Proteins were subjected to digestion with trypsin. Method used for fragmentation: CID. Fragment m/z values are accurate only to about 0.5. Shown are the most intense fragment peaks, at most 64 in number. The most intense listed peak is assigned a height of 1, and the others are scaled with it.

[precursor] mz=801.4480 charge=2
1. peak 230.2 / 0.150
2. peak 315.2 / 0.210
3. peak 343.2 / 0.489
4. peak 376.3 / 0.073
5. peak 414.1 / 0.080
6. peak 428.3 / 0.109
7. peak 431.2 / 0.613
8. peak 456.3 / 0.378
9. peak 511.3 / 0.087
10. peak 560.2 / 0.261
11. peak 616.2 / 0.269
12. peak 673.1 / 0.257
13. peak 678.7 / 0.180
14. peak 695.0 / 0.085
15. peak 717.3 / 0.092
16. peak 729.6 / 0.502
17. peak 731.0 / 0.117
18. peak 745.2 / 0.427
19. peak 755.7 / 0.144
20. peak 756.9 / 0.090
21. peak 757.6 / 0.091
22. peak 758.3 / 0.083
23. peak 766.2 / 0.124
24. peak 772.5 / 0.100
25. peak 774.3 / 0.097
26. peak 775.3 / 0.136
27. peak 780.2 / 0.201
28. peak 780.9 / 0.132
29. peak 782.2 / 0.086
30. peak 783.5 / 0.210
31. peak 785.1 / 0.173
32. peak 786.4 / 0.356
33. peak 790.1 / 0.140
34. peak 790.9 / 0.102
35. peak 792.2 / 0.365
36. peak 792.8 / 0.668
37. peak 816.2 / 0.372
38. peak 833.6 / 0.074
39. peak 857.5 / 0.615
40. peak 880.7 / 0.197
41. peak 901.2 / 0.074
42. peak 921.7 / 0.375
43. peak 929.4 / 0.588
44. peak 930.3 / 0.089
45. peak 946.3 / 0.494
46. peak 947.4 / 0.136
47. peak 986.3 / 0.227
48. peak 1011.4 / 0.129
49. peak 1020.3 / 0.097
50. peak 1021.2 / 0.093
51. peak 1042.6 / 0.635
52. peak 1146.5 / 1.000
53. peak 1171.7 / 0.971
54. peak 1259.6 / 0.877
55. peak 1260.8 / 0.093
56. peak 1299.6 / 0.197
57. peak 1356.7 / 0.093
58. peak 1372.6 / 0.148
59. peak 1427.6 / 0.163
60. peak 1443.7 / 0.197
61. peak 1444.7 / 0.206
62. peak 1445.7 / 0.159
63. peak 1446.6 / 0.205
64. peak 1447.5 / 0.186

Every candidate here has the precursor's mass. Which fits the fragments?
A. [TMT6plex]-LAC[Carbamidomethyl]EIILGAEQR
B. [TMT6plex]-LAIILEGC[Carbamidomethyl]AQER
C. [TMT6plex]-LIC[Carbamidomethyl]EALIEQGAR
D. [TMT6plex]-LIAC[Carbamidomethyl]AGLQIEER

[TMT6plex]-LIC[Carbamidomethyl]EALIEQGAR, choice C.

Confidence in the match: very strong
Peak identities: y10+ at 1146.5, b8+ at 1171.7, y11+ at 1259.6, parent-H2O++ at 792.8, b7+ at 1042.6, y8+ at 857.5, y4+ at 431.2, b6+ at 929.4, b1+ at 343.2, b4+ at 745.2, b2+ at 456.3, b5+ at 816.2, y7+ at 786.4, b3+ at 616.2, y5+ at 560.2, y6+ at 673.1, y9+ at 986.3, a1+ at 315.2, b9+ at 1299.6, b11+ at 1427.6, a2+ at 428.3, b10+ at 1356.7, a4+ at 717.3, b6+ 13C at 930.3, y4-NH3+ at 414.1